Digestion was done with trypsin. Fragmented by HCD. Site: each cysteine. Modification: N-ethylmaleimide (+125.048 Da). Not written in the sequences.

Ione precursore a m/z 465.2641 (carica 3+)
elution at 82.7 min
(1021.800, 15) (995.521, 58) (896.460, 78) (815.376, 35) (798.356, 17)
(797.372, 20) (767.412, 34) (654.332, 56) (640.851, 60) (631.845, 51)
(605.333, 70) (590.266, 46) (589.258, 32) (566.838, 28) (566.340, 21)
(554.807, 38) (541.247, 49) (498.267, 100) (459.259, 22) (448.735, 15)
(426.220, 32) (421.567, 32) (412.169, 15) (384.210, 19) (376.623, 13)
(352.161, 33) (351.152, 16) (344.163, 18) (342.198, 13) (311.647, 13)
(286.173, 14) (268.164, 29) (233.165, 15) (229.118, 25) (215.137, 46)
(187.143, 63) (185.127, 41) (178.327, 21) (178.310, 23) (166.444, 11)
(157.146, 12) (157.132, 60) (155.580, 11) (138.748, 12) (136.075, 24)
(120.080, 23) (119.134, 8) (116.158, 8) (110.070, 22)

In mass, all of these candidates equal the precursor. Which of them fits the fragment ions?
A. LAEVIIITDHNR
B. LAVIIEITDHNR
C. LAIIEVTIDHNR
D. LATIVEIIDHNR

It's D: LATIVEIIDHNR.

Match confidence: almost certain
Fragment matches: 498.267 [y8 2+], 896.460 [y7], 605.333 [y10 2+], 187.143 [internal TI-CO], 640.851 [y11 2+], 157.132 [a2], 995.521 [y8], 654.332 [y5], 631.845 [y11-H2O 2+], 541.247 [y4], 215.137 [internal TI], 185.127 [b2], 554.807 [y9 2+], 767.412 [y6], 426.220 [y3], 268.164 [b3-H2O], 229.118 [internal VE], 110.070 [immonium H], 459.259 [p-H2O 3+], 384.210 [y6 2+], 448.735 [y7 2+], 286.173 [b3]